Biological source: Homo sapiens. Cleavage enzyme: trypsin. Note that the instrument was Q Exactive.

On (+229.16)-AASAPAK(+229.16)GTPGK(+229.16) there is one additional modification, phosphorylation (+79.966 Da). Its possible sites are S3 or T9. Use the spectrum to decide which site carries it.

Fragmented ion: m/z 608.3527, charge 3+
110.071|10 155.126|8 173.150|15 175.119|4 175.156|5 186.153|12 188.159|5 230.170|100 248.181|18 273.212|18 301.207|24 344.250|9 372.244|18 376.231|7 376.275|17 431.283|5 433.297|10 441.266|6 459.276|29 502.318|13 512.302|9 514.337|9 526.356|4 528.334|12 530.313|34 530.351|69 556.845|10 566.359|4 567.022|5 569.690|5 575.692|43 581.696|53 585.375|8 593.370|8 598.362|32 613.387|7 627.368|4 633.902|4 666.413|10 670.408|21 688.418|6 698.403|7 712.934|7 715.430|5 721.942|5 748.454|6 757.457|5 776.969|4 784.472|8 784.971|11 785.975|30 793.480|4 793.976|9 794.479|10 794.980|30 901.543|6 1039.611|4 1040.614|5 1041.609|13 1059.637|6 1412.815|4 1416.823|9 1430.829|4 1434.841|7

Checked against b3 at 459.276, b7++ at 528.334 and b4 at 530.313: T9 fits, no fit for S3. With the modification at T9, the peptide reads (+229.16)-AASAPAK(+229.16)GT(+79.97)PGK(+229.16).

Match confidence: 0.99
Peak assignments: 376.28 y1, 433.30 y2, 530.35 y3, 301.21 b1, 372.24 b2, 459.28 b3, 530.31 b4, 627.37 b5, 698.40 b6, 528.33 b7++, 556.85 b8++, 613.39 y4-H3PO4, 670.41 y5-H3PO4, 514.34 y6-H3PO4++, 633.90 y9-H3PO4++, 712.93 y11-H3PO4++, 441.27 b3-H2O, 512.30 b4-H2O, 598.36 b9-H3PO4++, 273.21 a1, 344.25 a2, 431.28 a3, 502.32 a4, 575.69 parent-H3PO4+++, 526.36 internal PAK(+229.16), 230.17 tag ion